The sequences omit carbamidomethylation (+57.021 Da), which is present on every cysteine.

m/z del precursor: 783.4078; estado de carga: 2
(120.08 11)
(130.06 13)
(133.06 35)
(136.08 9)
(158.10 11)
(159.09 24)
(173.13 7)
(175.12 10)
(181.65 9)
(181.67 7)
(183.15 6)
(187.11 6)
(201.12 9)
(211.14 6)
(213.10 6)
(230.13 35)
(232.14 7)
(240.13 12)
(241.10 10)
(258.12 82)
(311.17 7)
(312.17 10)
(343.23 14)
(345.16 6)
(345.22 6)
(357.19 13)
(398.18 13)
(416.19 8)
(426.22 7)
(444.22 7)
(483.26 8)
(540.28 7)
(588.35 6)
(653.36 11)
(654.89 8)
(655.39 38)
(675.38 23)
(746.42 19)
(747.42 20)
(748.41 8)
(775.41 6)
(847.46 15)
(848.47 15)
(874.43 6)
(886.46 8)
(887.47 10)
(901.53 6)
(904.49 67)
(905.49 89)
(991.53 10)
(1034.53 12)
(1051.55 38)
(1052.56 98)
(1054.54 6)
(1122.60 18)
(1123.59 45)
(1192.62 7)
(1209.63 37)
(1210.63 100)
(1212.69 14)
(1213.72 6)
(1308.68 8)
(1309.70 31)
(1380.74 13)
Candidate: WAVSAFGTASTAALGR (0.99)
Modifications: none
Calculated monoisotopic mass: 1564.7998 Da
Mass error: +0.8 ppm
Backbone bonds with an ion: 12 of 15
Species: Mycobacterium tuberculosis
Measured neutral mass: 1564.801 Da
Order taken from the database: W1-A2, T11-A13
Ion assignments: 120.08 (Imm-F), 159.09 (Imm-W), 175.12 (y1), 230.13 (a2), 232.14 (y2), 258.12 (b2), 345.22 (y3), 357.19 (b3), 426.22 (b4-H2O), 444.22 (b4), 588.35 (y6), 675.38 (y7), 746.42 (y8), 847.46 (y9), 887.47 (y10-NH3), 904.49 (y10), 1034.53 (y11-NH3), 1051.55 (y11), 1122.60 (y12), 1209.63 (y13), 1308.68 (y14)

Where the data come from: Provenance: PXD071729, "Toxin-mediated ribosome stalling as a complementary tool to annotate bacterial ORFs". This sample is of Mycobacterium tuberculosis H37Rv origin. Digestion was done with trypsin. Tandem mass spectra were obtained on Orbitrap Eclipse.